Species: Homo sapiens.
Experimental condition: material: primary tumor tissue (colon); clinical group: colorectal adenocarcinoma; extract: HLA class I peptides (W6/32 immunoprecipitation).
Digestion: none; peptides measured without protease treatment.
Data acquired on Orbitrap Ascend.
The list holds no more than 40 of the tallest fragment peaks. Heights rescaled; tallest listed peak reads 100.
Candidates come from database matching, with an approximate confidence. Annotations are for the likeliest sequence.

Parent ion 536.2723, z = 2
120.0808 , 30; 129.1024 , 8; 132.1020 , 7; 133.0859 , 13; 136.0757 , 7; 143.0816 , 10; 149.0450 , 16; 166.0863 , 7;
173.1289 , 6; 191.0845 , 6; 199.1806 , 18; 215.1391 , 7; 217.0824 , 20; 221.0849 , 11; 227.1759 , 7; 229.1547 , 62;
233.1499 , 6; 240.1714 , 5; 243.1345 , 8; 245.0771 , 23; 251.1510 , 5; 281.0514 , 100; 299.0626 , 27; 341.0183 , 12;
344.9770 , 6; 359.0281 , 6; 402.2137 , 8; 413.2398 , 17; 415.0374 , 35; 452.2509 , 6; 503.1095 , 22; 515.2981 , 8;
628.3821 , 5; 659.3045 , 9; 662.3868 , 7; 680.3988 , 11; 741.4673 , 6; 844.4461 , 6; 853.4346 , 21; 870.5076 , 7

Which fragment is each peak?
  132.1020 y1+
  229.1547 y2+
  413.2398 y4+
  680.3988 y7+
  245.0771 b2+
  659.3045 b6+
  662.3868 y7-H2O+
  217.0824 a2+
  452.2509 int(PGIPS)
  120.0808 immonium F

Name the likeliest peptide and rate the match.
{"DEFPGIPSPL": "confident, 99%"}